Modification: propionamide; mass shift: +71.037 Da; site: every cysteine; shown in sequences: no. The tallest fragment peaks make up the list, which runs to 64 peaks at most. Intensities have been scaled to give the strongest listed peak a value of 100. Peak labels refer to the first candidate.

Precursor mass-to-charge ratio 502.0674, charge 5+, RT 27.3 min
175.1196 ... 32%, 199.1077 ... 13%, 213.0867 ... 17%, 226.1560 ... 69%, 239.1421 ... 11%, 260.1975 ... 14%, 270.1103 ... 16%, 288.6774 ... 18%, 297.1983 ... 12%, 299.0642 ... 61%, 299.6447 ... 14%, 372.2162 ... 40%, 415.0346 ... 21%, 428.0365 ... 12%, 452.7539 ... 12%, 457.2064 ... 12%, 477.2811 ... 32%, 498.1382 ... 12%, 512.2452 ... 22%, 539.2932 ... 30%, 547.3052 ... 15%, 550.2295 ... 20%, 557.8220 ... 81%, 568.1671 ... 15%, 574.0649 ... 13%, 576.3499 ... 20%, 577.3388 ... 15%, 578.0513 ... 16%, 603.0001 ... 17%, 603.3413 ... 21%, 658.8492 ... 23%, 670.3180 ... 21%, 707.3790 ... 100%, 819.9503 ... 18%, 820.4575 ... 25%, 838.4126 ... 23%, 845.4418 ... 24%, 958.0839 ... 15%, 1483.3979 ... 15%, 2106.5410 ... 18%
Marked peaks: 175.1196 y1; 199.1077 b2; 213.0867 PD internal; 226.1560 PK internal; 239.1421 y4^2; 270.1103 PDG internal; 288.6774 y5^2; 372.2162 y10^3; 477.2811 y4; 512.2452 PDGNK internal; 557.8220 y10^2; 576.3499 y5; 603.0001 y17^3; 658.8492 y12^2; 707.3790 y13^2; 819.9503 y15^2; 820.4575 y15^2 13C; 845.4418 y8
Proposed peptide: TPDGNKSPAPKPSDLRPGDVSSKR (confidence 0.90)
Elemental formula: C105H176N34O37; Mass error: +2.8 ppm; Share of listed intensity explained: 59%; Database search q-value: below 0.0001; Measured neutral mass: 2505.301 Da

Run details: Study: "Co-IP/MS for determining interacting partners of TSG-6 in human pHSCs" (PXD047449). Sample source (organism): Homo sapiens. Recorded for this sample: material: primary hepatic stellate cells; treatment: recombinant His-tagged TSG-6; time: 2 h; extract: anti-His tag co-immunoprecipitation. The proteins had been digested by trypsin. Peptides were fragmented with HCD and the spectra were recorded on Orbitrap Fusion.